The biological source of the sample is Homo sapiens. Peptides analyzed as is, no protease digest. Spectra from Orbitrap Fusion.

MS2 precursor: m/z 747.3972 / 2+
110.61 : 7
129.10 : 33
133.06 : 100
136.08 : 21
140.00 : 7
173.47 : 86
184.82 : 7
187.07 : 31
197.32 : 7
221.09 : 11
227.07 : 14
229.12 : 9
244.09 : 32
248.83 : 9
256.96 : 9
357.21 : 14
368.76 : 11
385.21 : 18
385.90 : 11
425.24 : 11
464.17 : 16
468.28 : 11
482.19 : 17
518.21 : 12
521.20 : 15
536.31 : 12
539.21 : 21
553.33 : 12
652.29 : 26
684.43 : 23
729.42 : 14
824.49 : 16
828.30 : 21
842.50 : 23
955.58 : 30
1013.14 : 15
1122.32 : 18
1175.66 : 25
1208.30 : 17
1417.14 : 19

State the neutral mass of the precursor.
From (m/z − 1.00728) × 2 we get 1492.780 Da.

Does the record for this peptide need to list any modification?
Modifications to report: none.

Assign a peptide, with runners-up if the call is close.
* LKDITLGTLGYGEN 0.99

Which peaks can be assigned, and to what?
133.06 -> y1, 244.09 -> y2-H2O, 187.07 -> GE internal, 955.58 -> b9, 652.29 -> y6, 1175.66 -> b11, 842.50 -> b8, 684.43 -> b6, 136.08 -> Imm-Y, 539.21 -> y5, 482.19 -> y4, 464.17 -> y4-H2O, 824.49 -> b8-H2O, 521.20 -> y5-H2O, 357.21 -> b3, 553.33 -> b5-H2O, 221.09 -> GY internal, 229.12 -> DI internal